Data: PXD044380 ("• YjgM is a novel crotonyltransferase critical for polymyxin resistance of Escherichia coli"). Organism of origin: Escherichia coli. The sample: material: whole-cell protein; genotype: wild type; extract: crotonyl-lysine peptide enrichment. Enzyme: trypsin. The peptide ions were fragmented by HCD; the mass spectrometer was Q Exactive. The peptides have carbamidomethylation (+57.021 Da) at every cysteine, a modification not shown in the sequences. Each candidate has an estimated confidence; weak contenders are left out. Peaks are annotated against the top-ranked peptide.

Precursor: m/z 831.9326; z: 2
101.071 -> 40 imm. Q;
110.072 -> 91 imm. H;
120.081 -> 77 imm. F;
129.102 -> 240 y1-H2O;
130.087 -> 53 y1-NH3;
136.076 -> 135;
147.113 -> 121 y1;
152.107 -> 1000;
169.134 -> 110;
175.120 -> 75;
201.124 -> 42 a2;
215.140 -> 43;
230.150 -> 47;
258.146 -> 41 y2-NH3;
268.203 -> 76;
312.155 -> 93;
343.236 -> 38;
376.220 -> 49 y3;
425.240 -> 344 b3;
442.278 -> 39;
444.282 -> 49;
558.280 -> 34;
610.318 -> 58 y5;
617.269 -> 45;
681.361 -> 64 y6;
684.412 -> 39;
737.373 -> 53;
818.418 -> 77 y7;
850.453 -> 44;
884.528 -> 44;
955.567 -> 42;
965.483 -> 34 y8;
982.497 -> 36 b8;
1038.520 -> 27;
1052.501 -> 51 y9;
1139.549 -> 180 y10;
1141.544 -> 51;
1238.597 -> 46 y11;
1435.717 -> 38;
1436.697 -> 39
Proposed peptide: LDK[Crotonyl]VSSFHASFTQK
Confidence: 0.90
Modifications: crotonylation on K3
Formula: C76H115N19O23
Theoretical neutral mass: 1661.8413 Da
Explained intensity: 43%
Cleavages seen: 9 of 13
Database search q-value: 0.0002
Organism: Escherichia coli